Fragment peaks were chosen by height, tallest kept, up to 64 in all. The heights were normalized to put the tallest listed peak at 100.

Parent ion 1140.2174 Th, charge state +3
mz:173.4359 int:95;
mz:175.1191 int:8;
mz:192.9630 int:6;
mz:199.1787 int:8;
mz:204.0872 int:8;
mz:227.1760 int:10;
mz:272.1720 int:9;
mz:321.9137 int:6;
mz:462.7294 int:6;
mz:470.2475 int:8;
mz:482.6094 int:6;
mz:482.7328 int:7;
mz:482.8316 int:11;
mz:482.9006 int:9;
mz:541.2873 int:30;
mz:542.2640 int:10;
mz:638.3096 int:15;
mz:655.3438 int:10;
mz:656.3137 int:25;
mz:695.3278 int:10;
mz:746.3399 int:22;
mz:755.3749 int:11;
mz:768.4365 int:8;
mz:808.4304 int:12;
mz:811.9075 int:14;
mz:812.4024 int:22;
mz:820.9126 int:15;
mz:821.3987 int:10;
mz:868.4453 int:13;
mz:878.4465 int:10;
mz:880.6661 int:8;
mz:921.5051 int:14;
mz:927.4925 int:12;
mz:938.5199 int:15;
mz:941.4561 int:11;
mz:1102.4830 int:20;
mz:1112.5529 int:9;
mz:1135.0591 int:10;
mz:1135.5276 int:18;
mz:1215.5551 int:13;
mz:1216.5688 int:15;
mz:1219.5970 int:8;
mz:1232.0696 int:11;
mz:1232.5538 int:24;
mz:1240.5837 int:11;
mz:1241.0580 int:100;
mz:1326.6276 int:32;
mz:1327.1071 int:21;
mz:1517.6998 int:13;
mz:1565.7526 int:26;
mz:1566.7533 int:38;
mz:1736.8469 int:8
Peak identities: y1 (175.1191), y4 (470.2475), y6 (656.3137), y7 (755.3749), y8 (941.4561), y9 (1102.4830), y10 (1215.5551), y13 (1517.6998), y22^2 (1241.0580), b2 (227.1760), b5 (541.2873), b6 (655.3438), b7 (768.4365), b9 (938.5199), y8-NH3^2 (462.7294), y22-H2O^2 (1232.0696), y22-NH3^2 (1232.5538), b6-NH3 (638.3096), b8-NH3 (808.4304), b9-NH3 (921.5051), b17-H2O (1736.8469), a2 (199.1787), y10+i (1216.5688)
Rank 1: ILAQDNLGLPN[+0.9840]GLTFDAFSSQLC[+58.0055]WVDAGTHR
Conf.: about even, 40%
Other possibilities: n/a
Observed mass: 3417.630 Da

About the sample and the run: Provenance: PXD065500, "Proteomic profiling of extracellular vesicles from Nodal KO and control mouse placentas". The origin of the sample is Mus musculus. Proteins were cut into peptides with trypsin. Note that the instrument was Orbitrap Fusion.